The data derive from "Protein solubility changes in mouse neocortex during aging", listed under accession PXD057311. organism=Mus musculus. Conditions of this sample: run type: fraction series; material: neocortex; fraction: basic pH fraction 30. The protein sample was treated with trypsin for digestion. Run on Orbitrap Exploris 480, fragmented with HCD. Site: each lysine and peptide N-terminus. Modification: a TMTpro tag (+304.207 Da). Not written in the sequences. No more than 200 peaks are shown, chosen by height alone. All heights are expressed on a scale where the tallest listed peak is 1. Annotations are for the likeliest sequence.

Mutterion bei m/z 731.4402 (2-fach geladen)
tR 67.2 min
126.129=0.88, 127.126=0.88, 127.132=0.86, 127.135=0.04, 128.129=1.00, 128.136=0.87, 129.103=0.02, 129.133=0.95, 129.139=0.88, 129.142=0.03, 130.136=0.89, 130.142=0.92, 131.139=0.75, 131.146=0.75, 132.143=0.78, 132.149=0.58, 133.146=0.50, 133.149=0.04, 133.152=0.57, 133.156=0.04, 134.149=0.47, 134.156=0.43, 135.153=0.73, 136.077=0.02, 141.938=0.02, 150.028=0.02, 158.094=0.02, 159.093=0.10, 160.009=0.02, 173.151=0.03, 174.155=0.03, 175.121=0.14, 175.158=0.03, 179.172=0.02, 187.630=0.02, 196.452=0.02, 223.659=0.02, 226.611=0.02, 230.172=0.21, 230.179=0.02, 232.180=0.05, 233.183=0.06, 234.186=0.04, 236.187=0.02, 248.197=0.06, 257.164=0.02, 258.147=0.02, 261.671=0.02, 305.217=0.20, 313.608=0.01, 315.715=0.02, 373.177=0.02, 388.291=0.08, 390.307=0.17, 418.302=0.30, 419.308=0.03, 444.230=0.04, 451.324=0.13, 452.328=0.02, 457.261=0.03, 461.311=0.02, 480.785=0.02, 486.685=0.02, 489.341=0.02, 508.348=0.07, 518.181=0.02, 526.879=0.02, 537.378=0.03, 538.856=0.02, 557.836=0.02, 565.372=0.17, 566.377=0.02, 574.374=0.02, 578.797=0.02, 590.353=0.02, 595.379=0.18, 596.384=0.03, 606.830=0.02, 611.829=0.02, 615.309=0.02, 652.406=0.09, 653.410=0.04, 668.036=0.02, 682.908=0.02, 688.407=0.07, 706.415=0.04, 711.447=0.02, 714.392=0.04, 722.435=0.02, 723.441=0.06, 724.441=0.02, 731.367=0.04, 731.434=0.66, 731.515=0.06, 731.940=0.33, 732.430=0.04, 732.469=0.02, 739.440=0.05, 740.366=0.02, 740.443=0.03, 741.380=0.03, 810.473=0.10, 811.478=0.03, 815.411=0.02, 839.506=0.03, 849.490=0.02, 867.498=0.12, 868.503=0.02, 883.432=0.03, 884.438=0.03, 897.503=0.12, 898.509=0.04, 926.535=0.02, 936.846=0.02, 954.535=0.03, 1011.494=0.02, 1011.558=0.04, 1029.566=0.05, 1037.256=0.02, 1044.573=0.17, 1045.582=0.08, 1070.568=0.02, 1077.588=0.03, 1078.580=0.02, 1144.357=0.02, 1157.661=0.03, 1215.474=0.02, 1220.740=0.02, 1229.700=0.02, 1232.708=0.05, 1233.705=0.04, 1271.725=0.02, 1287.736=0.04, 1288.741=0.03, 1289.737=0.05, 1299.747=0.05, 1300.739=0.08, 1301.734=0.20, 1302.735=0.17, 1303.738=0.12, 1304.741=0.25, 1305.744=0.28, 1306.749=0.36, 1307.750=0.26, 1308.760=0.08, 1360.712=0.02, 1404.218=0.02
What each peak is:
y1 451.324
y2 508.348
y3 595.379
y4 723.441
y5 810.473
y6 897.503
y7 1044.573
b1 418.302
b2 565.372
b3 652.406
b4 739.440
b5 867.498
b6 954.535
b7 1011.558
y4-NH3 706.415
b5-H2O 849.490
a1 390.307
a2 537.378
a4 711.447
a5 839.506
a6 926.535
parent-H2O 2+ 722.435
parent 2+ 731.434
intact tag 305.217
reporter ion 126.129
reporter ion 127.126
reporter ion 127.132
reporter ion 127.135
reporter ion 128.129
reporter ion 128.136
reporter ion 129.133
reporter ion 129.139
reporter ion 129.142
reporter ion 130.136
reporter ion 130.142
reporter ion 131.139
reporter ion 131.146
reporter ion 132.143
reporter ion 132.149
reporter ion 133.146
reporter ion 133.149
reporter ion 133.152
reporter ion 133.156
reporter ion 134.149
reporter ion 134.156
reporter ion 135.153
b1 M+1 419.308
y1 M+1 452.328
b2 M+1 566.377
y3 M+1 596.384
b3 M+1 653.410
y4 M+1 724.441
parent 2+ M+1 731.940
b4 M+1 740.443
y5 M+1 811.478
b5 M+1 868.503
y6 M+1 898.509
y7 M+1 1045.582
Match: LFSSQSGK (prob. 0.99)
Modified residues: only the fixed ones
Molecular formula: C53[13C]14H110N12[15N]4O19
Monoisotopic mass: 1460.8484 Da
Error: +11.9 ppm
Matched intensity: 80%
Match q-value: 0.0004
Protein's organism: Mus musculus